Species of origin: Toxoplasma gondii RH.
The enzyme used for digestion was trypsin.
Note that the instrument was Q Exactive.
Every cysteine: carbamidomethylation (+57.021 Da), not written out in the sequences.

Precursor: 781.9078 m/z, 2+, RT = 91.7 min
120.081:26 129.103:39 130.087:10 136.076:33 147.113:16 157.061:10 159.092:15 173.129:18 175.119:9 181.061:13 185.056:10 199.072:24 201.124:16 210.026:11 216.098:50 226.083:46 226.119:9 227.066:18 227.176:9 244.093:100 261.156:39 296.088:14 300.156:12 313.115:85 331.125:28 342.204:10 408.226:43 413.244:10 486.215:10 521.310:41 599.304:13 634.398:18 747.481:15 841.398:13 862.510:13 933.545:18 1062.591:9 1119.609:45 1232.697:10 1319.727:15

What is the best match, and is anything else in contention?
NESLGEADLLLFNK (high, 99%)

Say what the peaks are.
y1+ +K (147.113), y2+ +N (261.156), y3+ +F (408.226), y4+ +L (521.310), y5+ +L (634.398), y6+ +L (747.481), y7+ +D (862.510), y8+ +A (933.545), y9+ +E (1062.591), y10+ +G (1119.609), y11+ +L (1232.697), y12+ +S (1319.727), b2+ +NE (244.093), b3+ +S (331.125), y1-H2O+ (129.103), y1-NH3+ (130.087), b2-H2O+ (226.083), b2-NH3+ (227.066), b3-H2O+ (313.115), a2+ (216.098), int(SL-CO) (173.129), int(SL) (201.124), int(LL) (227.176), int(LGE) (300.156), int(DLL) (342.204), int(ADLL) (413.244), immonium F (120.081)

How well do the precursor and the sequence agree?
+1.4 ppm, based on a calculated m/z of 781.9067.

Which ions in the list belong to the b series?
b2 and b3.

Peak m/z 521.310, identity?
Peak at m/z 521.310, assigned y4+: the last 4 residues (LFNK), charge 1+.

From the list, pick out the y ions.
y1, y2, y3, y4, y5, y6, y7, y8, y9, y10, y11 and y12.